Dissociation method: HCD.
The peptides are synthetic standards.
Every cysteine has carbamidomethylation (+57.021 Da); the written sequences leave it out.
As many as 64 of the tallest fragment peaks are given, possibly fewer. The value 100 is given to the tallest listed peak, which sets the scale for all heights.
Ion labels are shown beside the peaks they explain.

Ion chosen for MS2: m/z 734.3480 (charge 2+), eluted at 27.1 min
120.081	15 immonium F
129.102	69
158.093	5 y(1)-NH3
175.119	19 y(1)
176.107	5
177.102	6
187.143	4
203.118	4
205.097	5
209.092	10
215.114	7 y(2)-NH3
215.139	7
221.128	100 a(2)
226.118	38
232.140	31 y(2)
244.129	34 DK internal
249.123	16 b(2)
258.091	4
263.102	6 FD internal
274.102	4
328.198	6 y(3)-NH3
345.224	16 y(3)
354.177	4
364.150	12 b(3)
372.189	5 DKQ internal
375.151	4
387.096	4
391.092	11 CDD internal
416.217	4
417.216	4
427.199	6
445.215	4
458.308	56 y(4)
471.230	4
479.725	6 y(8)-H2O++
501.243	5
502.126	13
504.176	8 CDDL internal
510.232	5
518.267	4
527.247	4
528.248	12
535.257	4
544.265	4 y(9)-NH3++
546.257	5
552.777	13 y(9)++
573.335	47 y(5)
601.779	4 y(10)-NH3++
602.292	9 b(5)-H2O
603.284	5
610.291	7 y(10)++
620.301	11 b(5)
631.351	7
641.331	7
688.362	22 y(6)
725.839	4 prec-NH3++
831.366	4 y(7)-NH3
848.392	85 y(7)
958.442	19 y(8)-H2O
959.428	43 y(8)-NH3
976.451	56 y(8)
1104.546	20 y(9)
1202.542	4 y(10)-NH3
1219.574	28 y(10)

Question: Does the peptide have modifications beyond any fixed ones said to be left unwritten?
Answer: No, there is none to report.

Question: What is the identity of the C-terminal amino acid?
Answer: Arginine, R.

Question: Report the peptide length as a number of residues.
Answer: 12 residues in total.

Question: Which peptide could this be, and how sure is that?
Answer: TFDKQCDDLIGR (confidence 99%)

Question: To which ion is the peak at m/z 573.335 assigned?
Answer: The ion y(5) accounts for m/z 573.335: the last 5 residues (DLIGR), charge 1+.

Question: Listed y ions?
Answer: y1, y2, y3, y4, y5, y6, y7, y8, y9 and y10.

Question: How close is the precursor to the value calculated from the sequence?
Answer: The deviation from the calculated m/z of 734.3485 is -0.6 ppm.